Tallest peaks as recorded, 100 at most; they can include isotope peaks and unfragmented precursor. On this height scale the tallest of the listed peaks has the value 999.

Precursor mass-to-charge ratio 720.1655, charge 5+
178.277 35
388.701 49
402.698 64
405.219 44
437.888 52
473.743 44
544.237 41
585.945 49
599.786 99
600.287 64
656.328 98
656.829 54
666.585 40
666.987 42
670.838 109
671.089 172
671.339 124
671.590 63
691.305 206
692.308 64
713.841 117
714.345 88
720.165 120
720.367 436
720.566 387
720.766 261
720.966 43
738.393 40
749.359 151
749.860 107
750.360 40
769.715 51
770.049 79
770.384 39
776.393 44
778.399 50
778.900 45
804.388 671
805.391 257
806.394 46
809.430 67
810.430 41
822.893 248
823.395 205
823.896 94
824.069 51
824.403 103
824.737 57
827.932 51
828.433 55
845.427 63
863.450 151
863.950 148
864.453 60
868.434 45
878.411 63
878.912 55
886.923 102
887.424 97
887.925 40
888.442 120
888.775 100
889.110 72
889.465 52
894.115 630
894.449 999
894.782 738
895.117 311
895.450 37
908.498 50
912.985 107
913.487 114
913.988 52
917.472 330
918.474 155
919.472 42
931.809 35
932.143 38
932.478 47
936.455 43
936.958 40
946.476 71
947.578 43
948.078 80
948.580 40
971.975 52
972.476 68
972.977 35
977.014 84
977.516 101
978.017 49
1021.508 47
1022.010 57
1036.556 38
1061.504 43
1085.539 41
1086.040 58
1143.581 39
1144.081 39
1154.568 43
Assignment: EREEFLIPIYHQVAVQFADLHDTPGRMQEK
Confidence in the match: 99%
PTMs: none
Calculated mass: 3595.7882 Da
Precursor error: +0.8 ppm
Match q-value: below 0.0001
Observed mass: 3595.791 Da
Interpreted peaks:
| m/z | ion |
|---|---|
| 402.698 | b6^2+ |
| 437.888 | y11^3+ |
| 473.743 | y8^2+ |
| 544.237 | b4 |
| 599.786 | y10^2+ |
| 600.287 | y10^2+ iso1 |
| 656.328 | y11^2+ |
| 656.829 | y11^2+ iso1 |
| 691.305 | b5 |
| 692.308 | b5 iso1 |
| 713.841 | y12^2+ |
| 714.345 | y12^2+ iso1 |
| 720.165 | precursor^5+ |
| 720.367 | precursor^5+ iso1 |
| 720.566 | precursor^5+ iso2 |
| 720.766 | precursor^5+ iso3 |
| 738.393 | int. PIYHQV |
| 749.359 | y13^2+ |
| 749.860 | y13^2+ iso1 |
| 750.360 | y13^2+ iso2 |
| 769.715 | y20^3+ |
| 770.049 | y20^3+ iso1 |
| 770.384 | y20^3+ iso2 |
| 776.393 | a6 |
| 778.399 | b12^2+ |
| 778.900 | b12^2+ iso1 |
| 804.388 | b6 |
| 805.391 | b6 iso1 |
| 806.394 | b6 iso2 |
| 822.893 | y14^2+ |
| 823.395 | y14^2+ iso1 |
| 823.896 | y14^2+ iso2 |
| 824.069 | y21^3+ |
| 824.403 | y21^3+ iso1 |
| 824.737 | y21^3+ iso2 |
| 827.932 | b13^2+ |
| 828.433 | b13^2+ iso1 |
| 845.427 | y7 |
| 863.450 | b14^2+ |
| 863.950 | b14^2+ iso1 |
| 864.453 | b14^2+ iso2 |
| 878.411 | y15-NH3^2+ |
| 878.912 | y15-NH3^2+ iso1 |
| 886.923 | y15^2+ |
| 887.424 | y15^2+ iso1 |
| 887.925 | y15^2+ iso2 |
| 894.115 | y23^3+ |
| 894.449 | y23^3+ iso1 |
| 894.782 | y23^3+ iso2 |
| 895.117 | y23^3+ iso3 |
| 912.985 | b15^2+ |
| 913.487 | b15^2+ iso1 |
| 913.988 | b15^2+ iso2 |
| 917.472 | b7 |
| 918.474 | b7 iso1 |
| 919.472 | b7 iso2 |
| 931.809 | y24^3+ |
| 932.143 | y24^3+ iso1 |
| 932.478 | y24^3+ iso2 |
| 936.455 | y16^2+ |
| 936.958 | y16^2+ iso1 |
| 946.476 | y8 |
| 971.975 | y17^2+ |
| 972.476 | y17^2+ iso1 |
| 972.977 | y17^2+ iso2 |
| 977.014 | b16^2+ |
| 977.516 | b16^2+ iso1 |
| 978.017 | b16^2+ iso2 |
| 1021.508 | y18^2+ |
| 1022.010 | y18^2+ iso1 |
| 1061.504 | y9 |
| 1085.539 | y19^2+ |
| 1086.040 | y19^2+ iso1 |
| 1143.581 | b19^2+ |
| 1144.081 | b19^2+ iso1 |

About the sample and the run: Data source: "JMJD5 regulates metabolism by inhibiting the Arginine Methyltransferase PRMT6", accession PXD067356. Organisms in this study: Homo sapiens and Mus musculus. Sample conditions: genotype: JMJD5 catalytically dead mutant. The digestion used trypsin. The measurements used Orbitrap Fusion Lumos as the mass spectrometer and HCD for fragmentation.